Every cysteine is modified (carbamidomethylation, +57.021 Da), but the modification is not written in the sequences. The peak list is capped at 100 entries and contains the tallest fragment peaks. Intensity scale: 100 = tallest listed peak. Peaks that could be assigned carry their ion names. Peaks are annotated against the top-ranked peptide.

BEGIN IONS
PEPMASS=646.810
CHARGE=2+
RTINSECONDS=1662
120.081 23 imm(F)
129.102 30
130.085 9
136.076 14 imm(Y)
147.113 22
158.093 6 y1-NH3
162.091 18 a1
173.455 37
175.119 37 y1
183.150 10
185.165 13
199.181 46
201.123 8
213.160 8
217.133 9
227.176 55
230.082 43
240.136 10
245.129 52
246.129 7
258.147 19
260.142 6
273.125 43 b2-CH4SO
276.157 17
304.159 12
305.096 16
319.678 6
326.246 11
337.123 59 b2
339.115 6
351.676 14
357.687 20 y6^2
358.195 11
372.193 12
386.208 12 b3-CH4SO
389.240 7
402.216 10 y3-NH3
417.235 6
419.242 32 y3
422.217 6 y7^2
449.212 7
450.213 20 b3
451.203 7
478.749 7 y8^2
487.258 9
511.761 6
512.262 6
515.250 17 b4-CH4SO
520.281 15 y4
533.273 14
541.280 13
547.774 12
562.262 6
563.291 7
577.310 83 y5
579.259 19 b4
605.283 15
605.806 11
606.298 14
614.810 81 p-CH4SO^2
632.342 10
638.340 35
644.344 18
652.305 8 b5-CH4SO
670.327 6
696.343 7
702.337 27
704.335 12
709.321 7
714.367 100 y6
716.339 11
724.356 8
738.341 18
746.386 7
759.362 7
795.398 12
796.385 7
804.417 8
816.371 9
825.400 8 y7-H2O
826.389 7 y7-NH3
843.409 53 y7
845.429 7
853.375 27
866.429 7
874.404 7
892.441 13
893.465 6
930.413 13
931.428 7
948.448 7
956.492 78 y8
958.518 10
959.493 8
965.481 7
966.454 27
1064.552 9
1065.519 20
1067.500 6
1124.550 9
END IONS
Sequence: [+26.0157]-YM[+15.9949]LEHGTPFR
Assignment confidence: highly likely, 90%
Monoisotopic mass: 1291.6019 Da; Matched intensity: 43%; Bonds covered: 7 of 9; Protein match: Phenylalanine--tRNA ligase alpha subunit (pheS, Q8RHB4); Location: 178-187; Protein's organism: Fusobacterium nucleatum; Neutral mass: 1291.605 Da

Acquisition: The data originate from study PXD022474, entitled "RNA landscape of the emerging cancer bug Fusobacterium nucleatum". Source organism: Fusobacterium nucleatum subsp. nucleatum ATCC 23726. The sample: strain: ATCC 23726. Protein cleavage by trypsin. The measurements used Orbitrap Fusion as the mass spectrometer and HCD for fragmentation.